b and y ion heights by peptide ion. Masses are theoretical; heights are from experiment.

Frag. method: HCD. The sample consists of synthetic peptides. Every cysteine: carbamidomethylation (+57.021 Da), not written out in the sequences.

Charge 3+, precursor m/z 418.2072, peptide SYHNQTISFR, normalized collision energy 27
    175.12 : 100 [y1]
    205.11 : 20 [y3^2]
    251.10 : 10 [b2]
    261.66 : 10 [y4^2]
    315.64 : 20 [b5^2]
    322.19 : 90 [y2]
    366.16 : 40 [b6^2]
    388.16 : 50 [b3]
    409.22 : 999 [y3]
    501.76 : 30 [y8^2]
    502.20 : 50 [b4]
    522.30 : 350 [y4]
    583.29 : 10 [y9^2]
    623.35 : 80 [y5]
    630.26 : 60 [b5]
    731.31 : 100 [b6]

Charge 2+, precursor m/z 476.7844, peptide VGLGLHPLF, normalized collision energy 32
    157.10 : 330 [b2]
    166.09 : 150 [y1]
    270.18 : 30 [b3]
    279.17 : 40 [y2]
    327.20 : 20 [b4]
    376.22 : 330 [y3]
    398.74 : 30 [y7^2]
    513.28 : 170 [y4]
    577.35 : 80 [b6]
    626.37 : 40 [y5]
    674.40 : 20 [b7]
    683.39 : 509 [y6]
    787.48 : 40 [b8]
    796.47 : 250 [y7]
    853.49 : 999 [y8]

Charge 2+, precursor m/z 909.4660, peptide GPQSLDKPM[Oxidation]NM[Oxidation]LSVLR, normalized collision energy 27
    175.12 : 143 [y1]
    370.17 : 143 [b4]
    483.26 : 285 [b5]
    598.28 : 714 [b6]
    610.83 : 285 [y10^2]
    726.38 : 571 [b7]
    768.40 : 143 [y13^2]
    1092.55 : 999 [y9]
    1220.65 : 285 [y10]
    1335.68 : 143 [y11]

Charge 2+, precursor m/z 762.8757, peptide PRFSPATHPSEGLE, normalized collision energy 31
    148.06 : 150 [y1]
    254.16 : 30 [b2]
    261.14 : 70 [y2]
    318.17 : 20 [y3]
    401.23 : 20 [b3]
    447.21 : 40 [y4]
    447.73 : 160 [b8^2]
    488.26 : 70 [b4]
    496.26 : 30 [b9^2]
    534.24 : 30 [y5]
    539.78 : 150 [b10^2]
    604.30 : 390 [b11^2]
    631.29 : 679 [y6]
    632.81 : 549 [b12^2]
    656.35 : 70 [b6]
    689.35 : 360 [b13^2]
    757.40 : 230 [b7]
    768.35 : 80 [y7]
    894.46 : 999 [b8]
    1037.49 : 50 [y10]
    1207.59 : 30 [b11]
    1271.59 : 30 [y12]

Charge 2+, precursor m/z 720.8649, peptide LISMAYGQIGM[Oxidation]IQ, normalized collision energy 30
    147.08 : 999 [y1]
    227.18 : 260 [b2]
    260.16 : 599 [y2]
    314.21 : 160 [b3]
    407.20 : 40 [y3]
    464.22 : 130 [y4]
    516.29 : 80 [b5]
    577.30 : 150 [y5]
    679.35 : 60 [b6]
    705.36 : 30 [y6]
    762.38 : 90 [y7]
    864.43 : 110 [b8]
    925.44 : 40 [y8]
    1034.53 : 80 [b10]
    1181.57 : 40 [b11]

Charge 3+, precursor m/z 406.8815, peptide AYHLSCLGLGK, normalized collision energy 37
    147.11 : 250 [y1]
    159.11 : 20 [y3^2]
    204.13 : 999 [y2]
    235.11 : 10 [b2]
    286.64 : 30 [b5^2]
    317.22 : 180 [y3]
    372.17 : 819 [b3]
    374.24 : 609 [y4]
    485.25 : 200 [b4]
    487.32 : 100 [y5]
    572.28 : 130 [b5]
    647.35 : 20 [y6]
    732.31 : 40 [b6]
    734.39 : 20 [y7]
    847.47 : 10 [y8]

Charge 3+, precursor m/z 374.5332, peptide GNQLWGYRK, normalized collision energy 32
    147.11 : 160 [y1]
    172.07 : 180 [b2]
    233.64 : 40 [y3^2]
    262.15 : 310 [y4^2]
    300.13 : 30 [b3]
    303.21 : 70 [y2]
    355.19 : 300 [y5^2]
    411.73 : 40 [y6^2]
    466.28 : 110 [y3]
    488.24 : 60 [b8^2]
    523.30 : 999 [y4]
    709.38 : 460 [y5]
    822.46 : 30 [y6]

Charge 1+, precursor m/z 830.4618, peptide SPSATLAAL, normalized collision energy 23
    274.18 : 10 [y3]
    343.16 : 40 [b4]
    387.26 : 20 [y4]
    444.21 : 210 [b5]
    488.31 : 60 [y5]
    557.29 : 500 [b6]
    559.34 : 20 [y6]
    628.33 : 929 [b7]
    646.38 : 10 [y7]
    699.37 : 999 [b8]

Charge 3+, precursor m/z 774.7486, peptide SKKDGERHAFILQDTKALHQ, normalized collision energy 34
    147.08 : 380 [y1]
    216.13 : 320 [b2]
    284.14 : 999 [y2]
    344.23 : 40 [b3]
    349.20 : 30 [y6^2]
    397.22 : 180 [y3]
    406.72 : 20 [y7^2]
    459.26 : 110 [b4]
    468.26 : 190 [y4]
    469.74 : 90 [b8^2]
    470.75 : 30 [y8^2]
    505.26 : 360 [b9^2]
    578.80 : 909 [b10^2]
    596.35 : 120 [y5]
    635.34 : 619 [b11^2]
    645.32 : 40 [b6]
    657.36 : 140 [y11^2]
    691.88 : 240 [b12^2]
    692.88 : 30 [y12^2]
    697.40 : 250 [y6]
    755.91 : 90 [b13^2]
    801.42 : 60 [b7]
    812.43 : 230 [y7]
    813.42 : 180 [b14^2]
    839.46 : 30 [y14^2]
    863.95 : 40 [b15^2]
    903.98 : 40 [y15^2]
    927.99 : 40 [b16^2]
    932.49 : 120 [y16^2]
    938.48 : 70 [b8]
    940.48 : 150 [y8]
    963.51 : 90 [b17^2]
    990.01 : 130 [y17^2]
    1009.52 : 90 [b9]
    1020.06 : 60 [b18^2]
    1053.57 : 190 [y9]
    1054.06 : 140 [y18^2]
    1088.58 : 40 [b19^2]
    1156.59 : 100 [b10]
    1166.65 : 50 [y10]
    1269.67 : 100 [b11]
    1313.72 : 50 [y11]
    1382.75 : 60 [b12]
    1510.81 : 20 [b13]
    1625.84 : 40 [b14]